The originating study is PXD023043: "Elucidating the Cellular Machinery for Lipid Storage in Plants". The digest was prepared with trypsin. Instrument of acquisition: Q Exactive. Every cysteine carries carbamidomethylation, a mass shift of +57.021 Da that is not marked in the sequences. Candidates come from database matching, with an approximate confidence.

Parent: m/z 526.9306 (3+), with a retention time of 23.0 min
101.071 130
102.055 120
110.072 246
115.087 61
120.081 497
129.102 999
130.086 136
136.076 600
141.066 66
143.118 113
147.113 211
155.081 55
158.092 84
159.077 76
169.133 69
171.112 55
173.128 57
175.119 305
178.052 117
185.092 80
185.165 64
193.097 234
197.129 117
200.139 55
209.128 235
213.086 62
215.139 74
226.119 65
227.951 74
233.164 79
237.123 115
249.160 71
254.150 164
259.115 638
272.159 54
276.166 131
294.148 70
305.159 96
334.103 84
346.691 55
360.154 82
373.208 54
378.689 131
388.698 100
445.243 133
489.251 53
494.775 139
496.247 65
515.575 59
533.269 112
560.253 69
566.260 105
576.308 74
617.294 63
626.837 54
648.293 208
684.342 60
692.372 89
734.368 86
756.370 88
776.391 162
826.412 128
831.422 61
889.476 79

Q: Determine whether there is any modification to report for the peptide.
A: Nope.

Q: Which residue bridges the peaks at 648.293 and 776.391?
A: The step is 128.098; lysine (K) has residue mass 128.095 and matches it.

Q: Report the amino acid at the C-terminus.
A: Arginine, R.

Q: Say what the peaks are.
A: 175.119 is y1 | 276.166 is y2 | 533.269 is y4 | 648.293 is y5 | 776.391 is y6 | 388.698 is y6^2 | 889.476 is y7 | 445.243 is y7^2 | 494.775 is y8^2 | 576.308 is y9^2 | 626.837 is y10^2 | 684.342 is y11^2 | 158.092 is y1-NH3 | 101.071 is imm. Q | 102.055 is imm. E | 136.076 is imm. Y

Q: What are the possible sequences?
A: NPDTYVLKDQETR (0.99)

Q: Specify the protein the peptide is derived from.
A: Lysine--tRNA ligase (LOC104224877, A0A1U7WKX1, Nicotiana sylvestris), residues 207 to 219 (other genes whose proteins hold it: 3).

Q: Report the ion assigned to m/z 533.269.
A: The ion y4 gives the peak at m/z 533.269; it corresponds to the last 4 residues (QETR), charge 1+.